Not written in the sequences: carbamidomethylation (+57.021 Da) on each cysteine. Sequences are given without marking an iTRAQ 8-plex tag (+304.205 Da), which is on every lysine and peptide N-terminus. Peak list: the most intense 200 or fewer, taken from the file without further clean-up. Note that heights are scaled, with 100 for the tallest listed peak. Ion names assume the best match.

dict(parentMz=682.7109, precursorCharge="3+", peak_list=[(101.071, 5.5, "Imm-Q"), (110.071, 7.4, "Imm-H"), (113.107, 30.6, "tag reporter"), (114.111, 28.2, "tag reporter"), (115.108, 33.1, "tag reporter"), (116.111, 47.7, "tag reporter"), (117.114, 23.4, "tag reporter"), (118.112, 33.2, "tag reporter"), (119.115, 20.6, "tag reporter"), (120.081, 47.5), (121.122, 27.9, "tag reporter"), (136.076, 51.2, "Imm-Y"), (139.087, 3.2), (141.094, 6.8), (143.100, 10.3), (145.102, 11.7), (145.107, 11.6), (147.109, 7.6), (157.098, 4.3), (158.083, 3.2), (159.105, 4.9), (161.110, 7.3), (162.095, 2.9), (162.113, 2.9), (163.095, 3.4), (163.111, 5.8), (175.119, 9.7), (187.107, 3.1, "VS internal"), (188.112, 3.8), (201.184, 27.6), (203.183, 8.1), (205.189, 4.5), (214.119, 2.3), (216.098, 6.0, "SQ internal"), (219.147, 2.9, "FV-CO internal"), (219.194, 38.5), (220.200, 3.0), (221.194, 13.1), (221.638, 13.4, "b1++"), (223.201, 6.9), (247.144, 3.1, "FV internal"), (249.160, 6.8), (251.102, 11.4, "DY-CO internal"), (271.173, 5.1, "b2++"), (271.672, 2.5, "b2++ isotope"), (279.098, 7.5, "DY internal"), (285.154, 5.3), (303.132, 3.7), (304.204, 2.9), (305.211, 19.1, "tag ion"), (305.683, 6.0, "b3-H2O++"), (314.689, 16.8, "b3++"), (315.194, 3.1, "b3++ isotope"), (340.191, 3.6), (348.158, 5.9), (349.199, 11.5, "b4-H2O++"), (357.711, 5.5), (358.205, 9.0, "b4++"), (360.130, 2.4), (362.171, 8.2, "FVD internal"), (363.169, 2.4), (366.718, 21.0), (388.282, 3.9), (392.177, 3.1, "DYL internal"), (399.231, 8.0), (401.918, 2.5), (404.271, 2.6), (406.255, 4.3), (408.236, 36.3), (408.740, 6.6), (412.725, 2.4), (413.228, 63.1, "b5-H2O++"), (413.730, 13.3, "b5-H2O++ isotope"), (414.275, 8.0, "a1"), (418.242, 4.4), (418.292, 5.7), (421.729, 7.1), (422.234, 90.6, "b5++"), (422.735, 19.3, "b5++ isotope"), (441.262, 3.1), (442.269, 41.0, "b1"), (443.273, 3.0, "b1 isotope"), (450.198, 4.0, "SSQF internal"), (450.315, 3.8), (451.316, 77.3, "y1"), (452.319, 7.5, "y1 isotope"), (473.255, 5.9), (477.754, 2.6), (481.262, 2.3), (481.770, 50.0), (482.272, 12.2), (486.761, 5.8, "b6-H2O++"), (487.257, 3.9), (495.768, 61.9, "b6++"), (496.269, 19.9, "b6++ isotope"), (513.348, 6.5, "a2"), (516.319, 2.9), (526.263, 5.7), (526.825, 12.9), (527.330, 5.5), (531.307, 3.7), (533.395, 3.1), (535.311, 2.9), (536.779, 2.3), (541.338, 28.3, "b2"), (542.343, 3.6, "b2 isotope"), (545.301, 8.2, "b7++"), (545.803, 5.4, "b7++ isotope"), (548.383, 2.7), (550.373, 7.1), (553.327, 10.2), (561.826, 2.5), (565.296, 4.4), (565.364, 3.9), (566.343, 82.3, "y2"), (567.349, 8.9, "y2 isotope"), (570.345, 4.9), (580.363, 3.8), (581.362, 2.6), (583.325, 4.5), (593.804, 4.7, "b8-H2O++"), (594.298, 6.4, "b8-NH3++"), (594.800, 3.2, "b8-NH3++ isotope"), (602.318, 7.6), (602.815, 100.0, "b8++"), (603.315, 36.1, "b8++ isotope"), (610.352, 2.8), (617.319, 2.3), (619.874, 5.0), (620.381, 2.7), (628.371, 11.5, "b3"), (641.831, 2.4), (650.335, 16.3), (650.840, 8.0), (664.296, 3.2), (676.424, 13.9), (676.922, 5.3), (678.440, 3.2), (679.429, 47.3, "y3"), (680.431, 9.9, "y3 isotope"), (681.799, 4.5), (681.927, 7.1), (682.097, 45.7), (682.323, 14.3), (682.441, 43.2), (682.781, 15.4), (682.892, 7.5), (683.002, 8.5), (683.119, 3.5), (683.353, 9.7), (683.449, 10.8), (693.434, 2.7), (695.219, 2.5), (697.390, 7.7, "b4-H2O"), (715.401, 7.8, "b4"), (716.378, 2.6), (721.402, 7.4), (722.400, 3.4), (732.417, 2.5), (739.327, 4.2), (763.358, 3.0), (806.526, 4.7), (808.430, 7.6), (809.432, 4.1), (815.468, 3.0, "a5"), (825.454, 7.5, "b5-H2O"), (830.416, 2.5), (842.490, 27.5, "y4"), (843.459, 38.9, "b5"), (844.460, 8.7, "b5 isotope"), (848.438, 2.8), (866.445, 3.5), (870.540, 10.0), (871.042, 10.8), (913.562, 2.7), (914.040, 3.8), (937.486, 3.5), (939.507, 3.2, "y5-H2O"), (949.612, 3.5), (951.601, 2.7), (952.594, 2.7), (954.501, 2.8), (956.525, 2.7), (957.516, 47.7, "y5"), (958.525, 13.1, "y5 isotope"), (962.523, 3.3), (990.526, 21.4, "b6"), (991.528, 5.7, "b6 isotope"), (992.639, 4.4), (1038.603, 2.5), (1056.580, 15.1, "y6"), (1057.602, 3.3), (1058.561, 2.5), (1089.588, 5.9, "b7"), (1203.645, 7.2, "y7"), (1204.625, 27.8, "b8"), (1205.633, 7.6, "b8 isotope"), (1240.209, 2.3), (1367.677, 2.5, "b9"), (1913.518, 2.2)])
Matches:
  HVSSQFVDYLDK - 99%
Elemental formula: C79[13C]14H144N22[15N]2O27
Matched intensity: 61%
Protein: ABC transporter domain-containing protein (PHATRDRAFT_27838, B7G0T6)
Organism: Phaeodactylum tricornutum
Precursor neutral mass: 2045.111 Da
Residues the ladder does not order: none

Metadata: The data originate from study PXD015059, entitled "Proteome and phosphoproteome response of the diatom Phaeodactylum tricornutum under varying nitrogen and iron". The sample originates from Phaeodactylum tricornutum. Experimental condition: material: cells. Proteins were subjected to digestion with trypsin. Note that the instrument was LTQ Orbitrap Velos.